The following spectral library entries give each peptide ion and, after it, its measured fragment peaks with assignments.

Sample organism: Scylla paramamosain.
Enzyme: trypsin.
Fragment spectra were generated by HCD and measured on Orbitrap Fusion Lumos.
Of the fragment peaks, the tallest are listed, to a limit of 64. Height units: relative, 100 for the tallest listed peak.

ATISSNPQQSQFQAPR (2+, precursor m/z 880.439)
101.07: 17 [imm Q]
112.09: 10 [imm R-NH3]
115.09: 33
120.08: 15 [imm F]
145.10: 18 [a2+]
155.08: 18 [b2-H2O+]
157.06: 12
158.09: 13 [y1-NH3+]
173.09: 32 [b2+]
175.12: 54 [y1+]
178.30: 44
178.31: 13
187.14: 17 [int TI-CO]
195.08: 10
197.13: 11 [int TI-H2O]
198.12: 17 [int PQ-CO]
201.12: 23 [int IS]
207.08: 13
212.14: 16
215.14: 14 [int TI]
216.10: 25 [int QS]
226.12: 81 [int PQ]
240.10: 16
243.14: 14
255.15: 67 [y2-NH3+]
268.17: 33 [b3-H2O+]
272.17: 66 [y2+]
276.13: 22 [int QF]
284.16: 11
306.11: 13
309.12: 16
311.14: 10
321.12: 10
326.15: 20 [int QQS-H2O]
326.18: 18 [y3-NH3+]
327.13: 24
337.15: 11
343.21: 48 [y3+]
344.16: 16 [int QQS]
354.18: 49 [int PQQ]
363.17: 12 [int SQF]
423.20: 10
441.21: 16 [int PQQS]
454.24: 12 [y4-NH3+]
458.24: 15
471.27: 21 [y4+]
474.20: 10
491.22: 10 [int QSQF]
535.26: 10
541.25: 11
618.34: 34 [y5+]
724.36: 51
746.39: 74 [y6+]
776.40: 10
806.42: 23
820.43: 32
833.43: 51 [y7+]
862.46: 10
944.46: 17 [y8-NH3+]
961.49: 43 [y8+]
1072.51: 18 [y9-NH3+]
1089.54: 22 [y9+]
1186.60: 100 [y10+]
1300.64: 12 [y11+]
Match probability: 99%

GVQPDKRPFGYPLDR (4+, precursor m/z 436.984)
101.07: 35 [imm Q]
112.09: 8 [imm R-NH3]
115.09: 6
116.07: 10
119.05: 12
120.08: 6 [imm F]
129.10: 95 [a2+]
136.08: 100 [imm Y]
157.10: 19 [b2+]
158.06: 7
158.09: 15 [y1-NH3+]
175.12: 89 [y1+]
180.11: 5
181.10: 5
183.15: 20 [int PL-CO]
193.10: 4
208.11: 7
209.09: 7
211.14: 5 [int PL]
217.13: 10 [int PF-CO]
229.12: 5 [int LD]
230.11: 4
245.13: 6 [int PF]
250.65: 19 [y4++]
255.11: 5
268.18: 7
273.12: 19 [y2-NH3+]
285.16: 5 [b3+]
285.20: 4 [int KR]
290.15: 43 [y2+]
302.15: 6 [int PFG]
323.14: 6
326.17: 6 [int PLD]
361.21: 5
386.20: 6 [y3-NH3+]
403.23: 68 [y3+]
412.72: 6
440.74: 7
454.74: 8
467.25: 9
483.26: 9 [y4-NH3+]
497.28: 6 [int PDKR]
500.28: 61 [y4+]
522.27: 15
522.77: 18
536.27: 5
558.35: 11
586.35: 23
624.85: 4 [y10++]
646.42: 5
701.37: 6
721.41: 33
749.41: 21
759.50: 4
770.43: 9
798.43: 20
836.44: 9
864.44: 5
881.46: 4
909.46: 5
933.49: 18
961.49: 11
964.49: 6 [y8+]
1044.53: 4
Match probability: 99%